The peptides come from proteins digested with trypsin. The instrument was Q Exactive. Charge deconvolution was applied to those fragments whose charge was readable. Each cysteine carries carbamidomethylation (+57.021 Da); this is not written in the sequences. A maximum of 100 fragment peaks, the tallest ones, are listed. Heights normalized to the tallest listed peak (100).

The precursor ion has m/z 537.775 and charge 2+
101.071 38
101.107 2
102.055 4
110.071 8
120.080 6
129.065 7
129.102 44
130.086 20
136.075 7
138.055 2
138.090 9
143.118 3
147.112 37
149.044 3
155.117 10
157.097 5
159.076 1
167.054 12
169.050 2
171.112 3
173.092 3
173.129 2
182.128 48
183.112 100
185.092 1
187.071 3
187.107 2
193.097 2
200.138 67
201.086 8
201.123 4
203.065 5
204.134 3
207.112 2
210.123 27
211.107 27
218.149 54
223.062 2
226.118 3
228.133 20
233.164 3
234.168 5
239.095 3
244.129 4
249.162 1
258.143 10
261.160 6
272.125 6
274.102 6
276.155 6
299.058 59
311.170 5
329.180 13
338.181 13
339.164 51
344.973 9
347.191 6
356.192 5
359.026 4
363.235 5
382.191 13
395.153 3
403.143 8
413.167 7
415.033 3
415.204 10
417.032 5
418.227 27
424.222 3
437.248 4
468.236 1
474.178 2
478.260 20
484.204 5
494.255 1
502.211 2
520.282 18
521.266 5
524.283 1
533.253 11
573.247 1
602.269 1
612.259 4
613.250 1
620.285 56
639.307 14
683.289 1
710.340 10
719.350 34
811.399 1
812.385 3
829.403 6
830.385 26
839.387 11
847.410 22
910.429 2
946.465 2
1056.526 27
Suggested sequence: QVQVSDAEAK (prob. 99%)
Modified residues: none | Cleavages seen: 8 of 9 | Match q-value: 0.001
Peak assignments:
101.07	a1+
101.11	imm. K
102.06	imm. E
129.10	y1-H2O+
130.09	y1-NH3+
147.11	y1+
159.08	internal-DA-CO
173.09	internal-AE-CO
187.07	internal-DA
187.11	internal-VS
200.14	a2+
201.09	internal-AE
201.12	y2-NH3+
203.07	internal-SD
210.12	b2-H2O+
211.11	b2-NH3+
218.15	y2+
228.13	b2+
274.10	internal-SDA
329.18	y3-H2O+
338.18	b3-H2O+
339.16	b3-NH3+
347.19	y3+
356.19	b3+
403.14	internal-SDAE
415.20	y8-H2O++
418.23	y4+
437.25	b4-H2O+
524.28	b5-H2O+
533.25	y5+
602.27	y6-H2O+
620.29	y6+
639.31	b6-H2O+
710.34	b7-H2O+
719.35	y7+
829.40	y8-H2O+
830.39	y8-NH3+
839.39	b8-H2O+
847.41	y8+
910.43	b9-H2O+